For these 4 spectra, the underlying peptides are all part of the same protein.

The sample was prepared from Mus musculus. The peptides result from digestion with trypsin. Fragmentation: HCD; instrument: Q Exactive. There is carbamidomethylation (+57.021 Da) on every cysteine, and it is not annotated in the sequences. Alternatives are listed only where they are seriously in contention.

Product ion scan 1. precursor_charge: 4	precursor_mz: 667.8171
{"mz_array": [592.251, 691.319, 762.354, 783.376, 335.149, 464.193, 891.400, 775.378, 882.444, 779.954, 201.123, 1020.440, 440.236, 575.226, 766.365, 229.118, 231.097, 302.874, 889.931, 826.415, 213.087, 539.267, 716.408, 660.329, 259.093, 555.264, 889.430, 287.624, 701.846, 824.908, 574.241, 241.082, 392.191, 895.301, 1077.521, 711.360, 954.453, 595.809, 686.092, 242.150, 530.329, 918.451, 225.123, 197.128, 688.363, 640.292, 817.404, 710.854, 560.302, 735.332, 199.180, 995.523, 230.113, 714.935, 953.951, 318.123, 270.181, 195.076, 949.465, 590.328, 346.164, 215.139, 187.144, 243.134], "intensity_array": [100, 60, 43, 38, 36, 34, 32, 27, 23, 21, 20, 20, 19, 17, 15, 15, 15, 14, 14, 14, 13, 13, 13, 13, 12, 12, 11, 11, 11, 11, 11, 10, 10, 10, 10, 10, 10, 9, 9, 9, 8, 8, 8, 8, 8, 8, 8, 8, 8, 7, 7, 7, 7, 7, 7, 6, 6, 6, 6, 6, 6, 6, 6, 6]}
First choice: KKM(+15.99)ESDLTQLQ(+0.98)TEVEEAVQECR
Chance of being right: 0.98
Alternatives: nothing close
Interpreted peaks:
* 187.144 = int(LT-CO)
* 197.128 = int(LT-H2O)
* 201.123 = int(DL-CO)
* 213.087 = int(Q(+0.98)T-H2O)
* 215.139 = int(LT)
* 229.118 = int(DL)
* 230.113 = int(TQ)
* 231.097 = int(Q(+0.98)T)
* 241.082 = int(EE-H2O)
* 242.150 = int(QL)
* 243.134 = int(LQ(+0.98))
* 259.093 = int(EE)
* 287.624 = y4-H2O++
* 318.123 = y2-NH3
* 335.149 = y2
* 346.164 = y5++
* 464.193 = y3
* 539.267 = b9++
* 574.241 = y4-H2O
* 575.226 = y4-NH3
* 592.251 = y4
* 595.809 = b10++
* 660.329 = b11++
* 691.319 = y5
* 701.846 = b12-H2O++
* 710.854 = b12++
* 711.360 = b12++ M+1
* 735.332 = b6
* 762.354 = y6
* 766.365 = b13-H2O++
* 775.378 = b13++
* 824.908 = b14++
* 889.430 = b15++
* 889.931 = b15++ M+1
* 891.400 = y7
* 949.465 = b8
* 953.951 = b16++
* 954.453 = b16++ M+1
* 1020.440 = y8
* 1077.521 = b9

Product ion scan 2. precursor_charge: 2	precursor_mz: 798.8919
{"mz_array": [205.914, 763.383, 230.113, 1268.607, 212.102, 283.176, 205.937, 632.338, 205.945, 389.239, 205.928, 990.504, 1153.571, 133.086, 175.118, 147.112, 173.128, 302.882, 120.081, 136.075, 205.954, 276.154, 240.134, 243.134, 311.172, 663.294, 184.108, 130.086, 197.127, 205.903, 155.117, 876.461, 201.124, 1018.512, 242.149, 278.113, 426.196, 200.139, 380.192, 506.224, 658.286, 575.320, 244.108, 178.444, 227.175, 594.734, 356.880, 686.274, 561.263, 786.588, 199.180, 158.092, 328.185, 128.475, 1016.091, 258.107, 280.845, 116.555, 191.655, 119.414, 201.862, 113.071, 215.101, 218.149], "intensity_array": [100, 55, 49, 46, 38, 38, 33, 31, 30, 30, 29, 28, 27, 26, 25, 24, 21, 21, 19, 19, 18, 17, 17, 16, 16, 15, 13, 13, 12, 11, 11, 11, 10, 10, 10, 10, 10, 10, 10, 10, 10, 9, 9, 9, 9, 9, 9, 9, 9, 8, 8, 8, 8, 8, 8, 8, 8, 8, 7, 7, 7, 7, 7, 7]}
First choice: AGTVDYNIMGWLEK
Chance of being right: 0.99
Alternatives: nothing close
Interpreted peaks:
* 130.086 = y1-NH3
* 136.075 = immonium Y
* 147.112 = y1
* 212.102 = b3-H2O
* 230.113 = b3
* 276.154 = y2
* 311.172 = b4-H2O
* 389.239 = y3
* 426.196 = b5-H2O
* 506.224 = int(DYNI)
* 575.320 = y4
* 632.338 = y5
* 763.383 = y6
* 876.461 = y7
* 990.504 = y8
* 1153.571 = y9
* 1268.607 = y10

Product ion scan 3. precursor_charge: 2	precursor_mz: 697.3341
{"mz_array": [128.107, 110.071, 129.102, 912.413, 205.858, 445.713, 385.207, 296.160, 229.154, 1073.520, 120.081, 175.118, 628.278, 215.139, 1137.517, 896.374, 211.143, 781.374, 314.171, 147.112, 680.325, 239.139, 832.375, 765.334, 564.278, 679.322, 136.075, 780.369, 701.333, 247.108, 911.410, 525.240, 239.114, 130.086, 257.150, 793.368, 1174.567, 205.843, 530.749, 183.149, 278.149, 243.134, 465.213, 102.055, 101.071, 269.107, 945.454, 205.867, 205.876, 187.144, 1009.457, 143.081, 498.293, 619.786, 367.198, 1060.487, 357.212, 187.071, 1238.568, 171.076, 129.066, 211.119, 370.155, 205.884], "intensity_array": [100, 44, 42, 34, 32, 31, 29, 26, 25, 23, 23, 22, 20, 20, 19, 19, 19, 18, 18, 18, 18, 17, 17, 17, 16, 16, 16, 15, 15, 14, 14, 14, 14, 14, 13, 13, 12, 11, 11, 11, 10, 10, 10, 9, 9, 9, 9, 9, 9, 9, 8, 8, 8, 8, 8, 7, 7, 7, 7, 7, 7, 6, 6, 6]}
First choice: (+42.01)-LTGAIMHYGNM(+15.99)K
Chance of being right: 0.85
Alternatives: nothing close
Interpreted peaks:
* 101.071 = int(GA-CO)
* 110.071 = immonium H
* 128.107 = a1
* 129.066 = int(GA)
* 129.102 = y1-H2O
* 130.086 = y1-NH3
* 136.075 = immonium Y
* 147.112 = y1
* 229.154 = a2
* 239.139 = b2-H2O
* 257.150 = b2
* 269.107 = int(MH)
* 296.160 = b3-H2O
* 314.171 = b3
* 357.212 = a4
* 367.198 = b4-H2O
* 385.207 = b4
* 465.213 = y4
* 498.293 = b5
* 564.278 = y5-CH4SO
* 619.786 = y11++
* 628.278 = y5
* 701.333 = y6-CH4SO
* 765.334 = y6
* 832.375 = y7-CH4SO
* 896.374 = y7
* 1009.457 = y8
* 1073.520 = y10-CH4SO
* 1137.517 = y10
* 1174.567 = y11-CH4SO
* 1238.568 = y11

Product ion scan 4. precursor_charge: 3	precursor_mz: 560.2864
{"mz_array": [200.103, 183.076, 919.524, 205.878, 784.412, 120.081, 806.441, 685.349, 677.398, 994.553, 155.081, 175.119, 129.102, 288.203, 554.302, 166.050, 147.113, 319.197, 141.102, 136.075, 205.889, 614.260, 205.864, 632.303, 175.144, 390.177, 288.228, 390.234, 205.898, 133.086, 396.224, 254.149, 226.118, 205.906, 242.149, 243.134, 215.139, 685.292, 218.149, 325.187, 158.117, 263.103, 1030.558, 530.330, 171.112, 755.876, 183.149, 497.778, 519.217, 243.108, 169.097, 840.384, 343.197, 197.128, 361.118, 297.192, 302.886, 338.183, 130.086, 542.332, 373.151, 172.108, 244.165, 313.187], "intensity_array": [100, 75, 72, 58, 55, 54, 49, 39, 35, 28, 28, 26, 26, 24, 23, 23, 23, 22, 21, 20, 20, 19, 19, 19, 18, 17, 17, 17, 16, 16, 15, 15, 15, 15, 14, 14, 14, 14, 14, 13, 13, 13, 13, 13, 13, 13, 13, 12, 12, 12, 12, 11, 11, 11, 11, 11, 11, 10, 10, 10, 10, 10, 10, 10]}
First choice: APGVMDNPLVMHQ(+0.98)LR
Chance of being right: 0.98
Alternatives: nothing close
Interpreted peaks:
* 141.102 = a2
* 169.097 = b2
* 175.119 = y1
* 226.118 = b3
* 254.149 = int(PGV)
* 288.203 = y2
* 297.192 = a4
* 325.187 = b4
* 361.118 = int(MDN)
* 497.778 = y8++
* 554.302 = y4
* 614.260 = int(PGVMDN)
* 685.292 = b7
* 685.349 = y5
* 755.876 = y13++
* 784.412 = y6
* 994.553 = y8

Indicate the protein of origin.
Myosin-6 (Myh6, Q02566).